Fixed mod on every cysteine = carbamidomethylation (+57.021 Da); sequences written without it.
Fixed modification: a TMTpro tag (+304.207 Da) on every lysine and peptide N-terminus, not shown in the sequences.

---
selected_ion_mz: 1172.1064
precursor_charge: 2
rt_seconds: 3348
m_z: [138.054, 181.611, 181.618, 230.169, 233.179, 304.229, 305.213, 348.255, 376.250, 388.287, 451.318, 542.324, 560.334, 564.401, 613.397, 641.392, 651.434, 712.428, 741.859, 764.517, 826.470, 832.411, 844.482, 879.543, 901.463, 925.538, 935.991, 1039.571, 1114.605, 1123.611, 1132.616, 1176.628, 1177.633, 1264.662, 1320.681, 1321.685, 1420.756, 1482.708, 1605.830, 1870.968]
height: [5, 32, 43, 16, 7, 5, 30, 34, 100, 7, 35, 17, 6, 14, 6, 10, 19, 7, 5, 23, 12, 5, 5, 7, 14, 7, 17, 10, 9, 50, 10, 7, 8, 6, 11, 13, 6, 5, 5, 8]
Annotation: 305.213 whole tag, 348.255 a(1)+, 376.250 b(1)+, 451.318 y(1)+, 542.324 b(3)-H3PO4+, 564.401 y(2)+, 641.392 b(4)-H3PO4+, 651.434 y(3)+, 712.428 b(5)-H3PO4+, 764.517 y(4)+, 826.470 b(6)-H3PO4+, 879.543 y(5)+, 925.538 b(7)-H3PO4+, 1039.571 y(6)+, 1176.628 y(7)+, 1177.633 y(7)+ isotope, 1320.681 y(9)+, 1321.685 y(9)+ isotope
Match: APS[Phospho]VANVGSHCDLSLK
Estimated probability: 99%
Modified residues: phosphorylation on S3; Chemical formula: C85[13C]14H166N23[15N]4O33PS; Theoretical neutral mass: 2342.1951 Da; Mass error: +1.4 ppm; Explained intensity: 57%; Bond coverage: 9 of 15; Species: Homo sapiens; Stretches of unproven order: P2-V7, G8-S9

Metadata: The analysed material came from Homo sapiens. Sample details: strain: RPE1; material: cells; tmt mix: wild type and Cdh1 mutant, barasertib and untreated. Enzymatic digestion was performed using trypsin. Spectra were acquired by HCD fragmentation; the instrument was Orbitrap Eclipse.